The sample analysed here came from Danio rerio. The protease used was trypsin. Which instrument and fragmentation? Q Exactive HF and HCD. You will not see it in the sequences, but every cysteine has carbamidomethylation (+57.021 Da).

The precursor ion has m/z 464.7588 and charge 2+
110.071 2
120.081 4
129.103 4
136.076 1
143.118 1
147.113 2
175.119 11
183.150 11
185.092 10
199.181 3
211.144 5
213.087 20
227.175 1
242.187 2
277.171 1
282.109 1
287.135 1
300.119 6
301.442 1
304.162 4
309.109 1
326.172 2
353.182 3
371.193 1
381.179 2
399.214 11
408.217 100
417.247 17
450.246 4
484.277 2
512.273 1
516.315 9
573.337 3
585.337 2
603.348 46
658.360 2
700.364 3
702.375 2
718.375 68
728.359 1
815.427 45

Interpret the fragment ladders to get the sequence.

Neutral precursor mass: 927.503 Da, from m/z 464.7588 at charge 2+.

y ions: C-terminus first, starting mass water plus a proton (19.018):
y1 175.119: +156.101 = R
y2 304.162: +129.043 = E
y3 417.247: +113.085 = L/I
y4 516.315: +99.068 = V
y5 603.348: +87.033 = S
y6 718.375: +115.027 = D
y7 815.427: +97.052 = P
Step from the final y ion to the whole peptide (MH+): 113.08 = L/I

The b-ion series, read from the N-terminus, with a start of 1.007 (one proton):
b2 211.144: +210.137 = a gap that fits L/I + P (order open)
b3 326.172: +115.028 = D
b5 512.273: +186.101 = a gap that fits S + V (order open)
Subtract the last b ion from the whole peptide (MH+, less water): 398.23 = an unresolved gap

With a calculated mass of 927.503 Da, LPDSVIER is the matched peptide. The steps do not tell L from I, so the letters chosen there are not shown by the ladders.

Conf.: firm
Identified fragments: y7++ at 408.217, y6+ at 718.375, y5+ at 603.348, y7+ at 815.427, int PD at 213.087, y3+ at 417.247, y7-H2O++ at 399.214, a2+ at 183.150, y1+ at 175.119, int PD-CO at 185.092, y4+ at 516.315, int PDS at 300.119, b2+ at 211.144, y2+ at 304.162, y6-H2O+ at 700.364, b3+ at 326.172, a5+ at 484.277, y5-H2O+ at 585.337, b5+ at 512.273, int PDS-H2O at 282.109, y2-NH3+ at 287.135